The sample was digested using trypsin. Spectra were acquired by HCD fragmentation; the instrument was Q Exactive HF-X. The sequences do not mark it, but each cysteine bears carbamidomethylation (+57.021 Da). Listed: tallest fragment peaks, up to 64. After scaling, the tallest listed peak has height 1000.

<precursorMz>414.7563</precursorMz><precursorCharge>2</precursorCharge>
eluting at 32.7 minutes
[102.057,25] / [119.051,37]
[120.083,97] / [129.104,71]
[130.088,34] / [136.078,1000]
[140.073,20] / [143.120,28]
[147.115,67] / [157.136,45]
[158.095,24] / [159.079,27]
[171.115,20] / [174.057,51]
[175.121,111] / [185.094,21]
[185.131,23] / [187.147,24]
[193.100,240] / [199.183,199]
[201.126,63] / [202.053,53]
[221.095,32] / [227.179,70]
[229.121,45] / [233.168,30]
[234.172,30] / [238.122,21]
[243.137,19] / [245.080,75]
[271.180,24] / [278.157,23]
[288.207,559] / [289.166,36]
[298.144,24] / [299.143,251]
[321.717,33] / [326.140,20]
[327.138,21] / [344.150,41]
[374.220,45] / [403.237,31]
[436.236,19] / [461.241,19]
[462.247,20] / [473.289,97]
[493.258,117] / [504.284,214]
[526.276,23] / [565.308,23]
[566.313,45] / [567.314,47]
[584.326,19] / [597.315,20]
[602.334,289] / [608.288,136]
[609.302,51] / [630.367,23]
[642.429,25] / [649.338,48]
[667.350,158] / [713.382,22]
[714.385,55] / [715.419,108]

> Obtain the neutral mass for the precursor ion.
827.498 Da, found by subtracting 1.00728 from the m/z and multiplying the difference by 2.

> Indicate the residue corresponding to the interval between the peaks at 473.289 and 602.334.
It works out to 129.045, which fits glutamate (E) (residue mass 129.043).

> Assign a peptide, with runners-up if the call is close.
1) ILEVAQR (99%)

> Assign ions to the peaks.
y(1) 175.121
y(3) 374.220
y(4) 473.289
y(5) 602.334
y(6) 715.419
b(2) 227.179
y(1)-NH3 158.095
y(5)-H2O 584.326
a(2) 199.183
E immonium 102.057

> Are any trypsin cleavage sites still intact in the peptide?
No missed cleavages.

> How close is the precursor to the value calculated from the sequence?
The theoretical m/z is 414.7505, which gives an error of +13.9 ppm.